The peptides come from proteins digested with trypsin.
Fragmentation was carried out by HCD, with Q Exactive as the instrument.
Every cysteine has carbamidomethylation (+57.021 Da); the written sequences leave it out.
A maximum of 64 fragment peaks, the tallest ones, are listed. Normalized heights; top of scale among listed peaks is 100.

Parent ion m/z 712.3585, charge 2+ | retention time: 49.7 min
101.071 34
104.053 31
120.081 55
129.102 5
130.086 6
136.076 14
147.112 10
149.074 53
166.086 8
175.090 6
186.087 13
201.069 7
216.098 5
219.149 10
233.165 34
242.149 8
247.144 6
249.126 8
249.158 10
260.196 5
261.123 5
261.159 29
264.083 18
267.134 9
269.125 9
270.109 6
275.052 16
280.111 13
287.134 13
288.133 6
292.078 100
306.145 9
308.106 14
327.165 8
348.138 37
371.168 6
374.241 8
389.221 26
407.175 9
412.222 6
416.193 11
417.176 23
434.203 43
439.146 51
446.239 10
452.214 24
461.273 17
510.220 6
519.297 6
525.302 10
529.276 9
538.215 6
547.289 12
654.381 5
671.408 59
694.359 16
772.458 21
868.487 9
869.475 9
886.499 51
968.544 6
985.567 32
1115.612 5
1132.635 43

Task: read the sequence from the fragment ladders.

From precursor m/z 712.3585 and charge 2+, the neutral mass comes to 1422.702 Da.

y ions read from the C-terminal end; the starting point is water plus a proton (19.018):
y1 147.112: +128.094 = K
y2 260.196: +113.084 = L/I
y3 374.241: +114.045 = N
y4 461.273: +87.032 = S
y6 671.408: +210.135 = a gap that fits L/I + P (order open)
y7 772.458: +101.050 = T
y8 886.499: +114.041 = N
y9 985.567: +99.068 = V
y10 1132.635: +147.068 = F
The gap from the last y ion to the whole peptide (MH+) is 291.07, which corresponds to a gap that fits C(+57.02) + M (order open)

The b-ion series, read from the N-terminus, with a start of 1.007 (one proton):
b2 292.078: +291.071 = a gap that fits C(+57.02) + M (order open)
b3 439.146: +147.068 = F
b4 538.215: +99.069 = V

Sequence with mass gaps: [291.071]FVNT[210.135]SNLK. I and L are not distinguished.

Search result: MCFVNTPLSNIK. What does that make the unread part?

The gap of 291.071 is MC(+57.02), calculated 291.071.
The gap of 210.135 is PL, calculated 210.137.
The peptide's calculated mass is 1422.700 Da.

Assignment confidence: high
Peak identities: 292.078 b2, 671.408 y6, 120.081 imm(F), 886.499 y8, 439.146 b3, 1132.635 y10, 985.567 y9, 104.053 imm(M), 772.458 y7, 264.083 a2, 461.273 y4, 308.106 internal-CF, 280.111 internal-CF-CO, 147.112 y1, 219.149 internal-FV-CO, 525.302 internal-PLSNI, 407.175 internal-CFV, 869.475 y8-NH3, 868.487 y8-H2O, 374.241 y3, 130.086 y1-NH3, 247.144 internal-FV, 412.222 internal-VNTP, 510.220 a4, 968.544 y9-NH3, 538.215 b4, 1115.612 y10-NH3, 129.102 y1-H2O, 216.098 internal-NT, 654.381 y6-NH3, 260.196 y2